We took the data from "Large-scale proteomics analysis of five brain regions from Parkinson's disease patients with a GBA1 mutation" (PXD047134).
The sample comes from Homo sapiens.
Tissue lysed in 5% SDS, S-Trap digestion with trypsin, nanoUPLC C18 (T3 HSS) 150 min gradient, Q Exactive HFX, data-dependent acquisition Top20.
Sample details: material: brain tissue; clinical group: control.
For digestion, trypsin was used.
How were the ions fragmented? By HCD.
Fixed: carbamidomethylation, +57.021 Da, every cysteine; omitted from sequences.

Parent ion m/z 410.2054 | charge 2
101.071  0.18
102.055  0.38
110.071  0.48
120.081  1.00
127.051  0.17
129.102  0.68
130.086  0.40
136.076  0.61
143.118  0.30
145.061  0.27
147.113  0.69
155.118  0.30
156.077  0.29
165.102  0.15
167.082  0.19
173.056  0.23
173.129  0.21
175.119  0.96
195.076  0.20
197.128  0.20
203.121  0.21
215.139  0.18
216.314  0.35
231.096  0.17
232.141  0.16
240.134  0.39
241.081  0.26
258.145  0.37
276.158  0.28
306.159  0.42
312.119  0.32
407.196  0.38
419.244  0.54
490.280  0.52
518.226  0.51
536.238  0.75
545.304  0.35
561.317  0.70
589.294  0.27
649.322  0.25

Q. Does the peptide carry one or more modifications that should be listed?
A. No modifications to list.

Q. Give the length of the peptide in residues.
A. A total of 7 residues.

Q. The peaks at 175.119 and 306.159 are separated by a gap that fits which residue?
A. Taking the difference yields 131.040, in agreement with methionine (M), residue mass 131.040.

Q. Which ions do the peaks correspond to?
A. {"a1": 102.06, "y1": 175.12, "a2": 231.10, "b2-H2O": 241.08, "y2": 306.16, "b3-H2O": 312.12, "y3": 419.24, "y4": 490.28, "y5": 561.32}

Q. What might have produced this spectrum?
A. EEAALMR [confident, 99%]